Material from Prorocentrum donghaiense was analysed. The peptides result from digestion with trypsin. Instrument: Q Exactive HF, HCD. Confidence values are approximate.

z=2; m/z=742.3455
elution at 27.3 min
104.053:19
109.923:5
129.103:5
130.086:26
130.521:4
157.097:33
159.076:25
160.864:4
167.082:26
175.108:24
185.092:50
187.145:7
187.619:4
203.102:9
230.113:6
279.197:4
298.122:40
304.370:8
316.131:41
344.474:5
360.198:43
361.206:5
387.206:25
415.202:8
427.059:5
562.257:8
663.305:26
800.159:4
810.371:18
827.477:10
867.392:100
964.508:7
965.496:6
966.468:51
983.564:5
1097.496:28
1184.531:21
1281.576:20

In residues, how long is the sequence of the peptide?
The peptide is 14 residues long.

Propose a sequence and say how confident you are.
1) TTPSMVGFTSDGQR - 99%

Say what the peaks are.
* 104.053 = Imm-M
* 129.103 = VG-28 internal
* 157.097 = VG internal
* 175.108 = a2
* 185.092 = b2-18
* 203.102 = b2
* 298.122 = PSM-18 internal
* 316.131 = PSM internal
* 360.198 = y3
* 415.202 = PSMV internal
* 562.257 = y5
* 663.305 = y6
* 810.371 = y7
* 867.392 = y8
* 966.468 = y9
* 1097.496 = y10
* 1184.531 = y11
* 1281.576 = y12

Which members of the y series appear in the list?
y3, y5, y6, y7, y8, y9, y10, y11 and y12.

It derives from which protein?
Uncharacterized protein (PCOR1329_LOCUS41360, A0ABN9TRP7, Prorocentrum cordatum), residues 77 to 90.

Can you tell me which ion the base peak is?
Identity of m/z 867.392: y8 - the last 8 residues (GFTSDGQR), charge 1+.